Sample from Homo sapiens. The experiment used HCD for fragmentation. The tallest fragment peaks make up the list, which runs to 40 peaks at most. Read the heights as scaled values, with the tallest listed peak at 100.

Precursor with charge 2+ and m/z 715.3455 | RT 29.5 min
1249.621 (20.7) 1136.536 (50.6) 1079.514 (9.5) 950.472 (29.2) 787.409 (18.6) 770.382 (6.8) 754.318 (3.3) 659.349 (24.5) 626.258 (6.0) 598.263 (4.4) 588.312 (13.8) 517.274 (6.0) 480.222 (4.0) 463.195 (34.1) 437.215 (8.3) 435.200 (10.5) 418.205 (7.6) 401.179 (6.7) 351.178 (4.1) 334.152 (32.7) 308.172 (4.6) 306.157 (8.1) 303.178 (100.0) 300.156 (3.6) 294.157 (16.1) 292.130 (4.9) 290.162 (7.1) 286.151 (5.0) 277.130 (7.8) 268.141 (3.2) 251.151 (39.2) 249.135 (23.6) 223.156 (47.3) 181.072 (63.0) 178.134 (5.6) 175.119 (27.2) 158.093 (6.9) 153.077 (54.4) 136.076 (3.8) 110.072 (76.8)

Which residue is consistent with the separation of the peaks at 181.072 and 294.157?
Observed 113.085, residue mass 113.084, matched to leucine or isoleucine (L/I).

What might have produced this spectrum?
{"[Carbamyl]-HLGEYQAAVDGAR": "secure, 99%"}

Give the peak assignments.
303.178 → y3
110.072 → imm H
181.072 → b1
153.077 → a1
1136.536 → y11
950.472 → y9
175.119 → y1
659.349 → y7
1249.621 → y12
787.409 → y8
294.157 → b2
588.312 → y6
1079.514 → y10
418.205 → y4
158.093 → y1-NH3
770.382 → y8-NH3
401.179 → y4-NH3
517.274 → y5
286.151 → y3-NH3
292.130 → YQ internal
351.178 → b3
480.222 → b4
136.076 → imm Y
300.156 → LGE internal
754.318 → b6-NH3

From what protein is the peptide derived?
Clathrin heavy chain 1 (CLTC, Q00610), residues 1233 to 1245.

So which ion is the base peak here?
m/z 303.178 is due to y3, that is, the last 3 residues (GAR), charge 1+.